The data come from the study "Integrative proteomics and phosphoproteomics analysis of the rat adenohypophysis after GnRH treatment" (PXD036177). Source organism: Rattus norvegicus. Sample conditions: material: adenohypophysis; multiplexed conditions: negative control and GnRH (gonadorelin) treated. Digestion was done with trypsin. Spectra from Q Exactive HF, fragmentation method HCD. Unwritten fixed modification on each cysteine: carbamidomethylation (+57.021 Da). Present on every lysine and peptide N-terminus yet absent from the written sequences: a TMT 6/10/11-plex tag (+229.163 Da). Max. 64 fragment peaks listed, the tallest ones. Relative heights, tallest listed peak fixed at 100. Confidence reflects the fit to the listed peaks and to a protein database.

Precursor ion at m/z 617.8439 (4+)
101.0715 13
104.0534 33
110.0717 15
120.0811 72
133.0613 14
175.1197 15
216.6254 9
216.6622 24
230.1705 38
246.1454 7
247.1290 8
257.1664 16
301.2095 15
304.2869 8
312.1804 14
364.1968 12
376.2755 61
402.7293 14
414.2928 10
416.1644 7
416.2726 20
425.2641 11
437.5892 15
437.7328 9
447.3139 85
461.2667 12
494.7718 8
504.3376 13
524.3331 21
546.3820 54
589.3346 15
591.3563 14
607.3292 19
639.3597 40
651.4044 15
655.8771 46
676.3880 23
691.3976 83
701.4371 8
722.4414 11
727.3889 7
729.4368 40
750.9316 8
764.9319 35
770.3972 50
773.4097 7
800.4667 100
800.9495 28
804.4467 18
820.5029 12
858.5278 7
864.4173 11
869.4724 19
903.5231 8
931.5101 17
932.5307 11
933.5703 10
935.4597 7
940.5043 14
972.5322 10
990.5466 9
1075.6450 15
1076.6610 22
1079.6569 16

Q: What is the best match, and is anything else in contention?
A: KIHSQEEAFAVMDVLHR (confidence 99%)

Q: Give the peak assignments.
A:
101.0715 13 Imm-Q
104.0534 33 Imm-M
110.0717 15 Imm-H
120.0811 72 Imm-F
133.0613 14 ?
175.1197 15 y1
216.6254 9 ?
216.6622 24 ?
230.1705 38 whole tag
246.1454 7 ?
247.1290 8 ?
257.1664 16 ?
301.2095 15 ?
304.2869 8 ?
312.1804 14 y2
364.1968 12 ?
376.2755 61 ?
402.7293 14 ?
414.2928 10 ?
416.1644 7 ?
416.2726 20 ?
425.2641 11 y3
437.5892 15 b7+++
437.7328 9 ?
447.3139 85 ?
461.2667 12 b8+++
494.7718 8 ?
504.3376 13 ?
524.3331 21 y4
546.3820 54 ?
589.3346 15 ?
591.3563 14 b6++
607.3292 19 ?
639.3597 40 y5
651.4044 15 ?
655.8771 46 b7++
676.3880 23 ?
691.3976 83 b8++
701.4371 8 ?
722.4414 11 ?
727.3889 7 ?
729.4368 40 ?
750.9316 8 ?
764.9319 35 b9++
770.3972 50 y6
773.4097 7 ?
800.4667 100 ?
800.9495 28 ?
804.4467 18 ?
820.5029 12 ?
858.5278 7 ?
864.4173 11 ?
869.4724 19 y7
903.5231 8 ?
931.5101 17 ?
932.5307 11 ?
933.5703 10 ?
935.4597 7 ?
940.5043 14 y8
972.5322 10 ?
990.5466 9 ?
1075.6450 15 ?
1076.6610 22 ?
1079.6569 16 ?

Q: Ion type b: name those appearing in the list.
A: b6, b7, b8 and b9.

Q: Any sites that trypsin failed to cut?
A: Uncut after K1; total 1.

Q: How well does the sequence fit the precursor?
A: The theoretical value, m/z 617.8426, yields a relative error of +2.2 ppm.